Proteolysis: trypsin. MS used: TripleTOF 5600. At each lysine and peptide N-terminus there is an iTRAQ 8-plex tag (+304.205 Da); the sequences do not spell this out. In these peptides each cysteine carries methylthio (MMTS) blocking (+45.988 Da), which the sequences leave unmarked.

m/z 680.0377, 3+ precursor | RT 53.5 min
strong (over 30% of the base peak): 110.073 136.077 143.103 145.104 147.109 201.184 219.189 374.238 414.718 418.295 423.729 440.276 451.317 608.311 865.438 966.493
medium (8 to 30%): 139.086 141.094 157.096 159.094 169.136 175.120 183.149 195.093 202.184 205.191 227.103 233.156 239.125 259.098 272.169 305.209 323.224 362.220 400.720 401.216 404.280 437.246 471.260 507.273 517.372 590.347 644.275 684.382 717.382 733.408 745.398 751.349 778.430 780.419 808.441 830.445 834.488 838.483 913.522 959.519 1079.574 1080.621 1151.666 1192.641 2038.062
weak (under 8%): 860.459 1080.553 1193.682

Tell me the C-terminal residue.
R = arginine.

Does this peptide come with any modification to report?
Nope.

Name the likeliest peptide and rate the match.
{"MATHTLITGLEEYVR": "high, 99%"}

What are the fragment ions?
y1 +R at 175.120, y3 +YV at 437.246, y7 at 865.438, y8 +T at 966.493, y9 +I at 1079.574, y10 +L at 1192.641, b4 at 745.398, b5++ +T at 423.729, b6 +L at 959.519, b5-H2O++ at 414.718, b6-H2O++ at 471.260, Imm-H at 110.073, Imm-Y at 136.077

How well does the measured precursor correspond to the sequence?
The mass error is +2.0 ppm, as the calculated m/z is 680.0363.

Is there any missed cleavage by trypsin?
None present.

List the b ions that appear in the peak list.
b4, b5 and b6.

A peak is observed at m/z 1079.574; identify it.
What appears at m/z 1079.574 is y9, namely the last 9 residues (ITGLEEYVR), charge 1+.